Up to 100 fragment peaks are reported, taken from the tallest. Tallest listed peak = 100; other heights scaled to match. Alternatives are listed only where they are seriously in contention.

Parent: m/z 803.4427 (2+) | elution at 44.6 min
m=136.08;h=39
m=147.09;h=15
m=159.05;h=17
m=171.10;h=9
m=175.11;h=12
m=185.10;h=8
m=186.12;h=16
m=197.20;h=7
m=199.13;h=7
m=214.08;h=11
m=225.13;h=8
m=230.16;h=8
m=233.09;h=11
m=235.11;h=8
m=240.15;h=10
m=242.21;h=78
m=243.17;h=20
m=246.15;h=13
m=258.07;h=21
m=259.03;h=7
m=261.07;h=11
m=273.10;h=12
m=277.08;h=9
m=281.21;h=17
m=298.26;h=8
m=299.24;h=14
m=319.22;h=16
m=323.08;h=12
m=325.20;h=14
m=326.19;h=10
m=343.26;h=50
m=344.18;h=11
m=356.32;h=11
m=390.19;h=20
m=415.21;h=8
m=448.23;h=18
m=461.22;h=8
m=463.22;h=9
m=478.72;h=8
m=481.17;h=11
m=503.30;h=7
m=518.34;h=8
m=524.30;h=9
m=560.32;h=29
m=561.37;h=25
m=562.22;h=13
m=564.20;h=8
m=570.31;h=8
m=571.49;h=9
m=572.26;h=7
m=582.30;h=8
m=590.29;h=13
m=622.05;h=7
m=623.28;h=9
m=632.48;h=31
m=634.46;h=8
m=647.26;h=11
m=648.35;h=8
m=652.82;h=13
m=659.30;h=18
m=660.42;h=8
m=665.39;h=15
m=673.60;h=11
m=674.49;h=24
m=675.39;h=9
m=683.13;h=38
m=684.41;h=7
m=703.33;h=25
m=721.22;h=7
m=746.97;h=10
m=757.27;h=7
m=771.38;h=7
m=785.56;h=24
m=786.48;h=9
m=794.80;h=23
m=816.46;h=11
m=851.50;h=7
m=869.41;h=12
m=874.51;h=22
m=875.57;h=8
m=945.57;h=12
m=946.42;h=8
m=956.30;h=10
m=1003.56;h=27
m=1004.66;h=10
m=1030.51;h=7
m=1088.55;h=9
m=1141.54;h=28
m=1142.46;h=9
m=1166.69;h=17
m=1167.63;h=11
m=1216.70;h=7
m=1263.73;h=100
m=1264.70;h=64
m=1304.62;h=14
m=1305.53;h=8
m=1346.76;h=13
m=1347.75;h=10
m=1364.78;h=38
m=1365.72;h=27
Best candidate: LKTPYEAELIETAK
Posterior probability: 0.99
Monoisotopic mass: 1604.8661 Da; Mass error: +2.9 ppm; Intensity explained: 45%; Bonds covered: 11 of 13; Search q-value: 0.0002; From protein: Fructose-bisphosphate aldolase, glycosomal (ALD, P07752); Residues: 18-31; Species: Trypanosoma brucei; Precursor neutral mass: 1604.871 Da
Peak assignments:
147.09 y1
319.22 y3
448.23 y4
561.37 y5
674.49 y6
874.51 y8
1003.56 y9
1166.69 y10
1263.73 y11
632.48 y11++
1364.78 y12
683.13 y12++
746.97 y13++
242.21 b2
343.26 b3
225.13 b2-NH3
325.20 b3-H2O
136.08 immonium Y
675.39 y6 isotope
875.57 y8 isotope
1004.66 y9 isotope
1167.63 y10 isotope
1264.70 y11 isotope
1365.72 y12 isotope

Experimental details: Origin (species): Trypanosoma brucei. Conditions of this sample: strain: procyclic form 29-13; material: mitochondrial extract; extract: streptavidin pulldown of biotinylated proteins; genotype: RESC6-TurboID, RESC14 RNAi. Protease for the digest: trypsin. The spectra come from Orbitrap Fusion Lumos, and fragmentation was by HCD. MS2 resolution: low (0.5 m/z tolerance).